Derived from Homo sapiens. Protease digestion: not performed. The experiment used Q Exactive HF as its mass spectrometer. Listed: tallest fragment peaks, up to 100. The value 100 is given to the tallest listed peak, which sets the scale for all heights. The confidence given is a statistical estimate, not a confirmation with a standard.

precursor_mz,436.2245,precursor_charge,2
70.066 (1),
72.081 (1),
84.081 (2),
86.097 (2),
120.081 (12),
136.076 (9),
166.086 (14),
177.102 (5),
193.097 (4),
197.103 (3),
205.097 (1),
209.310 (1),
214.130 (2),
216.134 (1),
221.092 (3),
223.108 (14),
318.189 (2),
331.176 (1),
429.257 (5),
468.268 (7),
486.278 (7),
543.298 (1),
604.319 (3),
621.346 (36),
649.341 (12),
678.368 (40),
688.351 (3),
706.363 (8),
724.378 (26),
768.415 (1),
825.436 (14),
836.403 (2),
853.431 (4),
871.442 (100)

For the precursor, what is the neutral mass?
That works out to 870.434 Da: (m/z − 1.00728) × 2.

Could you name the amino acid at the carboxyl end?
Phenylalanine, written F.

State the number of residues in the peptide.
It has 8 residues.

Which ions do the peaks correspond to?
{"imm K-NH3": 84.08, "imm F": 120.08, "imm Y": 136.08, "y1+": 166.09, "b2-NH3+": 197.10, "y2-H2O+": 205.10, "b2+": 214.13, "y2+": 223.11, "b4+": 429.26, "b5-H2O+": 468.27, "b5+": 486.28, "a6+": 621.35, "b6+": 649.34, "a7+": 678.37, "b7-H2O+": 688.35, "b7+": 706.36, "parent+": 871.44}

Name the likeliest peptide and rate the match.
#1 GRSKGYGF (99%)

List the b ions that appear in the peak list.
b2, b4, b5, b6 and b7.

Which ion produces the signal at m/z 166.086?
The signal at m/z 166.086 corresponds to y1+, namely the last residue (F), charge 1+.

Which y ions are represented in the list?
y1 and y2.